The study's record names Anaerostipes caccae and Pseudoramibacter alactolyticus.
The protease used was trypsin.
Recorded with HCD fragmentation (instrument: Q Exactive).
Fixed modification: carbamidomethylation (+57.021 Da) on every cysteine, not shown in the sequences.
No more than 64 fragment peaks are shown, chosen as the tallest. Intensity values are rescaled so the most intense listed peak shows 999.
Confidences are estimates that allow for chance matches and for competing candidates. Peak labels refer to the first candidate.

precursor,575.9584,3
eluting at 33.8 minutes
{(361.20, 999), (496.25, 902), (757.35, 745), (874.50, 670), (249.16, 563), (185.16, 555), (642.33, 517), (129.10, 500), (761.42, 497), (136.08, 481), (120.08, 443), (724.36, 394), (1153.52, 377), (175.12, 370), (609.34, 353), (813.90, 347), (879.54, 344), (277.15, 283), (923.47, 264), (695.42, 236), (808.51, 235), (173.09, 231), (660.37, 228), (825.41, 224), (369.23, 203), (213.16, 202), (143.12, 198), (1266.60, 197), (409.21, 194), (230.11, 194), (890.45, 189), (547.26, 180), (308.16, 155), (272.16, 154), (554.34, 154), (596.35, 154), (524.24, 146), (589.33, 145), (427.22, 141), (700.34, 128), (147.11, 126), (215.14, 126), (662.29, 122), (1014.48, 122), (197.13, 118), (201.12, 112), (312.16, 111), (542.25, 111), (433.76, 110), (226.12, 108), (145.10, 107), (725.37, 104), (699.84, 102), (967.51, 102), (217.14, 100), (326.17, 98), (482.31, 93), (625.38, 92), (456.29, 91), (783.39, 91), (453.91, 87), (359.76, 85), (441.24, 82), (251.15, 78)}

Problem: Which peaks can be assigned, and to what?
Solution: 175.12 [y1 +R] | 361.20 [y2 +W] | 547.26 [y4 +AD] | 662.29 [y5 +D] | 642.33 [y11(2+)] | 699.84 [y12(2+) +D] | 757.35 [y13(2+) +D] | 813.90 [y14(2+) +L] | 213.16 [b2 +VL] | 967.51 [b9] | 185.16 [a2] | 700.34 [y12(2+) M+1]

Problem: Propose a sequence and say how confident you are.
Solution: {"VLDDLRPSAPDADWR": "99%"}

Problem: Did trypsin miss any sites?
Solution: None present.

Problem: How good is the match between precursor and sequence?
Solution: The m/z should be 575.9567 in theory, so the error is +3.0 ppm.

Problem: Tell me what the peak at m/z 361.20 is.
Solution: The ion y2 gives the peak at m/z 361.20; it corresponds to the last 2 residues (WR), charge 1+.

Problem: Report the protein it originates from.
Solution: Flavodoxin (HMP0721_2385, E6MK49, Pseudoramibacter alactolyticus), residues 122 to 136.